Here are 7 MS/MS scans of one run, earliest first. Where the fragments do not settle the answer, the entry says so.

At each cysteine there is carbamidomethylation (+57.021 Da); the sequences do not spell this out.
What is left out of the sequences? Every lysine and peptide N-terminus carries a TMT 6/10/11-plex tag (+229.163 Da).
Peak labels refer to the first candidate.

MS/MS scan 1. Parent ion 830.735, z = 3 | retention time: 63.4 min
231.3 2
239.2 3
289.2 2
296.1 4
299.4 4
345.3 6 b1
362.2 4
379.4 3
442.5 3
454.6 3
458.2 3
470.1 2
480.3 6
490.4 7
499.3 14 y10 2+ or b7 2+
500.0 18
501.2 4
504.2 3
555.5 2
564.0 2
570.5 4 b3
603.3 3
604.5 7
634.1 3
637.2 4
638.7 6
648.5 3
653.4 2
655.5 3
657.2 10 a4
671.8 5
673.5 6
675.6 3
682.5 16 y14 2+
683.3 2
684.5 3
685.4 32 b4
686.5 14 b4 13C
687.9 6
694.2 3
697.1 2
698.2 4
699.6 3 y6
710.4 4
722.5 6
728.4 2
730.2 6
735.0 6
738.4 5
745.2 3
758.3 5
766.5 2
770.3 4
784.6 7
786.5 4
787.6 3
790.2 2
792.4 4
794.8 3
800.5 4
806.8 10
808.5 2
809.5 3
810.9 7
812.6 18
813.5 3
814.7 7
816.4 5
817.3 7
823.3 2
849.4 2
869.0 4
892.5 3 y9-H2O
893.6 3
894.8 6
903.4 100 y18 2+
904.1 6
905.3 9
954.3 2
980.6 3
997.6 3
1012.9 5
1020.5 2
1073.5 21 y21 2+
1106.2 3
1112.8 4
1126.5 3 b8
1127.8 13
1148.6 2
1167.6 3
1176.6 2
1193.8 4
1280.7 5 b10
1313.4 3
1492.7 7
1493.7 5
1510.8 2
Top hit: DPQDPSQEPGPDSPGGSSPPRR selected as M+1 - near certain, 99%
Elemental formula: C100[13C]4H162N31[15N]O39
Calculated monoisotopic mass: 2488.1781 Da

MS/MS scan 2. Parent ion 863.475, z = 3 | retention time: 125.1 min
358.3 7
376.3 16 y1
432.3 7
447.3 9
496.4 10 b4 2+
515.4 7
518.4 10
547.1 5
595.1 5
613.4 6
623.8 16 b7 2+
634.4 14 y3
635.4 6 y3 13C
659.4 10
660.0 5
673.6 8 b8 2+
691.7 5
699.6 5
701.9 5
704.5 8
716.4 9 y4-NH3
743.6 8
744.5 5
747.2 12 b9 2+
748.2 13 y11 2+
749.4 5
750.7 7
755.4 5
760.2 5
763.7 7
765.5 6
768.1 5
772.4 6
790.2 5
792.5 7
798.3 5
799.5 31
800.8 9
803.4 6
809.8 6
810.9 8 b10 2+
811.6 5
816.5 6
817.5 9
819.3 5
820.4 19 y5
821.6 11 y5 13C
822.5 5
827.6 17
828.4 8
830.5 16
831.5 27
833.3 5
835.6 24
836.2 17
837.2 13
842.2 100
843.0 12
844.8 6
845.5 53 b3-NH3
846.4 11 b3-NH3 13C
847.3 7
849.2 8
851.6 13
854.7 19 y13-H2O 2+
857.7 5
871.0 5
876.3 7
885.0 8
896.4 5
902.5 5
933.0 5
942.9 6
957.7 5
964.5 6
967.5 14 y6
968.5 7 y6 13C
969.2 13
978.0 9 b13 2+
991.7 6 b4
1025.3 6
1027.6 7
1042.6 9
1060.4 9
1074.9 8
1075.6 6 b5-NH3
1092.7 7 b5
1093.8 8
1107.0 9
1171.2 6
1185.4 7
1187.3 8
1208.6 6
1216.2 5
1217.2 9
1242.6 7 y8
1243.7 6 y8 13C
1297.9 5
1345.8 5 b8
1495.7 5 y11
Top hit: QKFETPGVM[Oxidation]QFSVEEK selected as M+1 - near certain, 98%
Elemental formula: C108[13C]12H190N23[15N]3O34S
Calculated monoisotopic mass: 2586.3972 Da

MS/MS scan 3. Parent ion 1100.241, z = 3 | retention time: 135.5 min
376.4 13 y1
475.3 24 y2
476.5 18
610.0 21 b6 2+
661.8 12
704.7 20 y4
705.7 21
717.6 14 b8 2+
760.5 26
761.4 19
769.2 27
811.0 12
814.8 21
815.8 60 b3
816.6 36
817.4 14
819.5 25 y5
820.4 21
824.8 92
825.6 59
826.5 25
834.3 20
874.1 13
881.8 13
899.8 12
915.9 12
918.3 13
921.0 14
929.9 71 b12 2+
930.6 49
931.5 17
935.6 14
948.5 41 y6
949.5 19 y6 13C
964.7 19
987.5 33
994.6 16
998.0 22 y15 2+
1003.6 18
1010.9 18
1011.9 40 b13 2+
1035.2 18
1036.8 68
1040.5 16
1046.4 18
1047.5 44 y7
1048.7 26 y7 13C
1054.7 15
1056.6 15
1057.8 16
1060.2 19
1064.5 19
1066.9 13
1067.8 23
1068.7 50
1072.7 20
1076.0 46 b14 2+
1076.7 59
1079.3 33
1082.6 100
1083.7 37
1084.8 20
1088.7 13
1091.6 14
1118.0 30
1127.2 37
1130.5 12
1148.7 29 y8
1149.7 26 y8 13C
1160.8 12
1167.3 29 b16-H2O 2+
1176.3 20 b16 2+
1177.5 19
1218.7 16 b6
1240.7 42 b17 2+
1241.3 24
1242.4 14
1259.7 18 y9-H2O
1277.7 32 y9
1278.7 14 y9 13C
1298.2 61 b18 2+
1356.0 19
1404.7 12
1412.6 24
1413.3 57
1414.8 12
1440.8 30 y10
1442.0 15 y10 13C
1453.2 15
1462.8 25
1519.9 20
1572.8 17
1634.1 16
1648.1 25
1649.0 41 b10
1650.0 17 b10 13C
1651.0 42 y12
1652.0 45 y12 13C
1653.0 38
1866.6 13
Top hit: KN[Deamidated]LCWGSQSQPLYETVEDNDVK - toss-up, 50% / KNLCWGSQSQ[Deamidated]PLYETVEDNDVK - long shot, 35% / KNLCWGSQ[Deamidated]SQPLYETVEDNDVK - long shot, 5%

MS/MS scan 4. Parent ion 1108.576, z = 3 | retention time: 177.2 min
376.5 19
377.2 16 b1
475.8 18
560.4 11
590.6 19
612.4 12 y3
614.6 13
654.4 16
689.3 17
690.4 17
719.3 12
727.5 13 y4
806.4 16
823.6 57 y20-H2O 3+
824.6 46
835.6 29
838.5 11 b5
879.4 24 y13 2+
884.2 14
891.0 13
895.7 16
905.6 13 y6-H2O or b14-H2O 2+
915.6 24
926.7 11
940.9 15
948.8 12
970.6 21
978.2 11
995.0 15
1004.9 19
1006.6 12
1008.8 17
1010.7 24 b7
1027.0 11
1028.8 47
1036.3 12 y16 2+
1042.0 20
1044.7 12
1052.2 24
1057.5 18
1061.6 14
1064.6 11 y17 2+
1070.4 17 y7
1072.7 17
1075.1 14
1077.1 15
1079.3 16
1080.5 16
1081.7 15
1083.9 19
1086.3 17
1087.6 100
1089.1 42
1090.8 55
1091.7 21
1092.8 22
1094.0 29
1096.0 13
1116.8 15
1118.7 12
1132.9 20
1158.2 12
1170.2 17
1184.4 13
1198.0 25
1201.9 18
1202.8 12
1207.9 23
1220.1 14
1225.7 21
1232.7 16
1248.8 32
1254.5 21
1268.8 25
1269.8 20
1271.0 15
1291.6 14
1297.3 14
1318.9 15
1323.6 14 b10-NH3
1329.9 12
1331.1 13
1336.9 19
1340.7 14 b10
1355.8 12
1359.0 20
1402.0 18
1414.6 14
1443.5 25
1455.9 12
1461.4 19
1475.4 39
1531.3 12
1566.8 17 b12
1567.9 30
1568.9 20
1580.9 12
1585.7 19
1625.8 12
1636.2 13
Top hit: FYIQGGDWGSLICTNIAQM[Oxidation]VPN[Deamidated]HVK - toss-up, 50% / FYIQGGDWGSLICTNIAQM[Oxidation]VPNHVK selected as M+1 - long shot, 25% / FYIQGGDWGSLICTN[Deamidated]IAQM[Oxidation]VPNHVK - long shot, 10%

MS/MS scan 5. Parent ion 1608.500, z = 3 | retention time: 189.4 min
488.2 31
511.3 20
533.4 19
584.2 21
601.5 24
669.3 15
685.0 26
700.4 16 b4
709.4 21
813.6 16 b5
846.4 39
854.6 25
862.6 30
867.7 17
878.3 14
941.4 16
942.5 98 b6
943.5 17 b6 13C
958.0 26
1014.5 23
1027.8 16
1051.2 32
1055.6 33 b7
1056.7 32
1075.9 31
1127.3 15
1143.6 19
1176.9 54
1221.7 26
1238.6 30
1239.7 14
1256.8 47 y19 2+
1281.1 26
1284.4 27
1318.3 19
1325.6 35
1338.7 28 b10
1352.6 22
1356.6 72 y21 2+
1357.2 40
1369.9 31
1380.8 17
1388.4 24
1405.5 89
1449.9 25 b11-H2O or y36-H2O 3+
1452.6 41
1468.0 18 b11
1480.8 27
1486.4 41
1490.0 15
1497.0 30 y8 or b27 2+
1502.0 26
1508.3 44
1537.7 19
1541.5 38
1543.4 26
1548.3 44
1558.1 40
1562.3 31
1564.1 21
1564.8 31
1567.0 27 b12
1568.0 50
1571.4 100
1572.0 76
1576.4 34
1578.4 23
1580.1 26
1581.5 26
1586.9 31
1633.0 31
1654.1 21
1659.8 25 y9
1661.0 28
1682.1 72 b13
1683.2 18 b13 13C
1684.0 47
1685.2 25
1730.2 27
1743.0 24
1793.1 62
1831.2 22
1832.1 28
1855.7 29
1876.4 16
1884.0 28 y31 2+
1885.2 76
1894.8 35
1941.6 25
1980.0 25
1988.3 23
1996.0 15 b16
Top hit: QVQDLELPSVEVDPCGDAQAAAEGAVLGLYEYDDLKQK selected as M+2 - likely, 70% / QVQDLELPSVEVDPCGDAQAAAEGAVLGLYEYDDLKQ[Deamidated]K selected as M+1 - long shot, 15%

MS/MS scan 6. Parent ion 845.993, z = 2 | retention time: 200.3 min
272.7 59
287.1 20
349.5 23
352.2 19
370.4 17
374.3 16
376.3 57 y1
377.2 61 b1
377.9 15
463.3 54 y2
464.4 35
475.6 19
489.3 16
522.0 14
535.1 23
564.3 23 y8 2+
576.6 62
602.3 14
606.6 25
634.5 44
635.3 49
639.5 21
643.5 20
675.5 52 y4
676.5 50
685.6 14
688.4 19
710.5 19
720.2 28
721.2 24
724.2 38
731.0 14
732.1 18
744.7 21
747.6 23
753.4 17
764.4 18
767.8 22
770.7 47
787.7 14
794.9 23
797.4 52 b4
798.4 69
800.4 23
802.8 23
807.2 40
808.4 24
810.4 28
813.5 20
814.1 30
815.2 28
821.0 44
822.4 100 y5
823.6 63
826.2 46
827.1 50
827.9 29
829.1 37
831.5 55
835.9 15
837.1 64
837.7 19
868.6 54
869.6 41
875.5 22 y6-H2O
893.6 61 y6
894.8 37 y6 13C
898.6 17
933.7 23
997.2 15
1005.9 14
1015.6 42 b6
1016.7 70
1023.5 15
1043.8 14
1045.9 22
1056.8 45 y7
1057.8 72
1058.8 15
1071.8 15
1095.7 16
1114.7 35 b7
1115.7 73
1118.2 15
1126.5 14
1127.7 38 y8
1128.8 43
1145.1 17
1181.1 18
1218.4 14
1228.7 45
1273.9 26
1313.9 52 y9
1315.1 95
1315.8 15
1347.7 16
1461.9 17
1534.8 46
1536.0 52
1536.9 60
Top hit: FWAYAFVLSK selected as M+1 - near certain, 99%
Elemental formula: C80[13C]8H126N14[15N]2O17
Calculated monoisotopic mass: 1688.9696 Da

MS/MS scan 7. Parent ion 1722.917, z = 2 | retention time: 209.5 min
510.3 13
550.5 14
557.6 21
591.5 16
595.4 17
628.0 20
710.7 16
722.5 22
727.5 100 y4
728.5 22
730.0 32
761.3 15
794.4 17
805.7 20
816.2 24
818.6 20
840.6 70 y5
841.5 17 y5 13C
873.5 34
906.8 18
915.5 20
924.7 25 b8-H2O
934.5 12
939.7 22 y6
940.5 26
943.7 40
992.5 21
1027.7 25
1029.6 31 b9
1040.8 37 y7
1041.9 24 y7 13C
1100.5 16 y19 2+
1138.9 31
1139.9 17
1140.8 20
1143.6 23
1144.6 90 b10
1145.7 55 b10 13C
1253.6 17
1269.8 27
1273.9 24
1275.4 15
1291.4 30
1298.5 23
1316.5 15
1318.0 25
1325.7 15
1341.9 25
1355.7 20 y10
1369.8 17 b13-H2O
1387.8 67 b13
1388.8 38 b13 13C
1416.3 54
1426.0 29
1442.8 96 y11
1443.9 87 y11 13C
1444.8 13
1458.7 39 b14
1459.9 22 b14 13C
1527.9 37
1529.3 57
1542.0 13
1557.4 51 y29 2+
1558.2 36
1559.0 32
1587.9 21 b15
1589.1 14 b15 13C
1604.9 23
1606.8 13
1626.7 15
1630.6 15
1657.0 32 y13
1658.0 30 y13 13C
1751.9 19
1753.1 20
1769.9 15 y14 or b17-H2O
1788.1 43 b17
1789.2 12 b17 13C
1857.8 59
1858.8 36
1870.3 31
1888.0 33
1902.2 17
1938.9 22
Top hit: TGPAATTLSDTAAAESLVDSSEVTVIGFFK selected as M+1 - near certain, 99%
Elemental formula: C147[13C]8H249N33[15N]2O52
Calculated monoisotopic mass: 3442.8125 Da

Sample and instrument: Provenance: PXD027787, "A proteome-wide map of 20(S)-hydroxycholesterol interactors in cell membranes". The origin of the sample is Mus musculus. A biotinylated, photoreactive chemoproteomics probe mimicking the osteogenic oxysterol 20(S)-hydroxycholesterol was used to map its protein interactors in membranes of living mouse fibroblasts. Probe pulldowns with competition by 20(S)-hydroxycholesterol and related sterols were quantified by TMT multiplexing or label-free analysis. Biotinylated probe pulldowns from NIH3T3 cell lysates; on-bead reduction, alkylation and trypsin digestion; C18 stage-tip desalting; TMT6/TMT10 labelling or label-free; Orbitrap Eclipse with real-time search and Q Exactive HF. Conditions of this sample: strain: NIH3T3; material: cell lysate; extract: biotinylated 20(S)-hydroxycholesterol probe pulldown; method: TMT10plex labelling, real-time search. The peptides come from proteins digested with trypsin. MS2 fragmentation method: CID. The fragment scans are low resolution (about ±0.5 m/z).